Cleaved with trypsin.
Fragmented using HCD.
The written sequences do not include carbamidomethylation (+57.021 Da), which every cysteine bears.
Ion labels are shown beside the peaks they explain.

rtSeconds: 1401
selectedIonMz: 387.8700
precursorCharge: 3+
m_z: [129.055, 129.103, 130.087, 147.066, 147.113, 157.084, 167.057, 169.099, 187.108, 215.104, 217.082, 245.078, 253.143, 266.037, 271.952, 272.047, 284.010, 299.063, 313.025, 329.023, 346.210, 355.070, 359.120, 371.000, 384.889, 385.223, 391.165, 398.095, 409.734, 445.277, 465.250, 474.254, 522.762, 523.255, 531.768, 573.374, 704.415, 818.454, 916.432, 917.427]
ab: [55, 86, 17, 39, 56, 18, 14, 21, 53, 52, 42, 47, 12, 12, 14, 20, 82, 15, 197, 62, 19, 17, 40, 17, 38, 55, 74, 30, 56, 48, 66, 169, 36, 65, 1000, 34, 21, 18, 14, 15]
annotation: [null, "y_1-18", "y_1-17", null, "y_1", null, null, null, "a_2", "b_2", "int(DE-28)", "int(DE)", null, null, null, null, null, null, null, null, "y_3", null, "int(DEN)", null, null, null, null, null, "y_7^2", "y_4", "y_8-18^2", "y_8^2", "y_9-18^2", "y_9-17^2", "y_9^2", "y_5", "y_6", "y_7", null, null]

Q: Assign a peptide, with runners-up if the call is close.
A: VDENMKVAQK - 99%

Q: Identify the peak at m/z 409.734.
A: Ion: y_7^2. m/z: 409.734. Corresponds to the last 7 residues (NMKVAQK), charge 2+.

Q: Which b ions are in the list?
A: b2.